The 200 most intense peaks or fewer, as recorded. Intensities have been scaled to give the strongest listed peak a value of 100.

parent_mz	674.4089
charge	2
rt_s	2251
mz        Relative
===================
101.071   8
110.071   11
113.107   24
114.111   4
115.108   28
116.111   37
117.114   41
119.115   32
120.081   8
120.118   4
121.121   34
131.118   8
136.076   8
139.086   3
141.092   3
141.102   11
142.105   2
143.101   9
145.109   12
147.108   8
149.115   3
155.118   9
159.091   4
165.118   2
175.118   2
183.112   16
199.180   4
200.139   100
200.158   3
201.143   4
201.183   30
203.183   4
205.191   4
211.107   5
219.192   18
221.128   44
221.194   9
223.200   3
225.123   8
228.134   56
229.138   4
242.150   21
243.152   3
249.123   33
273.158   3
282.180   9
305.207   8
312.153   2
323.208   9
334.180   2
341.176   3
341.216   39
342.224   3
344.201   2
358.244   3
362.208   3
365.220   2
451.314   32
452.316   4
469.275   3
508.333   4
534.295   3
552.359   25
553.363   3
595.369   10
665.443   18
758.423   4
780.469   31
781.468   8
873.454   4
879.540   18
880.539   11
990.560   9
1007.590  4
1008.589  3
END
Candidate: NLLQVDLTK(itraq8) [99%]
Molecular formula: C53[13C]7H106N15[15N]O18
Error: -3.2 ppm
Backbone bonds with an ion: 7 of 8
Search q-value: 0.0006
Precursor neutral mass: 1346.803 Da
Stretches of unproven order: N1-L2
Matched peaks: [(101.071, "Imm-Q"), (113.107, "tag reporter"), (114.111, "tag reporter"), (115.108, "tag reporter"), (116.111, "tag reporter"), (117.114, "tag reporter"), (119.115, "tag reporter"), (120.118, "tag reporter"), (121.121, "tag reporter"), (200.139, "a2"), (201.143, "a2 isotope"), (211.107, "b2-NH3"), (228.134, "b2"), (229.138, "b2 isotope"), (242.150, "internal LQ"), (243.152, "internal LQ isotope"), (305.207, "whole tag"), (323.208, "b3-H2O"), (341.216, "b3"), (451.314, "y1"), (452.316, "y1 isotope"), (469.275, "b4"), (552.359, "y2"), (553.363, "y2 isotope"), (665.443, "y3"), (780.469, "y4"), (781.468, "y4 isotope"), (879.540, "y5"), (880.539, "y5 isotope"), (990.560, "y6-NH3"), (1007.590, "y6"), (1008.589, "y6 isotope")]

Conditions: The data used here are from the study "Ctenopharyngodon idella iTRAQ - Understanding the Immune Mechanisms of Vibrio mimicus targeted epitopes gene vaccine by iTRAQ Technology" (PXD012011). Species of origin: Ctenopharyngodon idella. Protein cleavage by trypsin. Run on Q Exactive.